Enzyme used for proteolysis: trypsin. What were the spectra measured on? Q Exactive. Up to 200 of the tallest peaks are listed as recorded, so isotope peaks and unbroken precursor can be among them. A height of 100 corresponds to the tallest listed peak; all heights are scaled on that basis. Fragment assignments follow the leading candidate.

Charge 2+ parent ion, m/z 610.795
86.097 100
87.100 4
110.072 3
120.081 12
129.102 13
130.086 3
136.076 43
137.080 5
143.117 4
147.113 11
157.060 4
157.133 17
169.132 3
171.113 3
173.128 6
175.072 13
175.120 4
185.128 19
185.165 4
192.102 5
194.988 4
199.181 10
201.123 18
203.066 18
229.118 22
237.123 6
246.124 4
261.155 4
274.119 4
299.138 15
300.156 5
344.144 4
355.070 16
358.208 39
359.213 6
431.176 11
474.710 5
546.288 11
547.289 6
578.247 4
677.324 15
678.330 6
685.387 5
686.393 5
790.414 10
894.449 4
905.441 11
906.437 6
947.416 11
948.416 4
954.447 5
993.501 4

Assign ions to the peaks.
147.113: y1 +K | 546.288: y5 | 677.324: y6 +M | 790.414: y7 +L | 905.441: y8 +D | 203.066: b2 +SD | 431.176: b4 +LD | 129.102: y1-H2O | 130.086: y1-NH3 | 175.072: a2 | 344.144: int. DLD | 86.097: imm(L/I) | 87.100: imm(L/I) 13C | 547.289: y5 13C | 678.330: y6 13C | 906.437: y8 13C

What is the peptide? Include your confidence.
SDLDLMGNEVK 0.99
Likely co-fragmented peptide: LADSFVEVPGGK (2+), giving 185.128: b2 | 261.155: y3 | 300.156: b3 | 358.208: y4 | 685.387: y7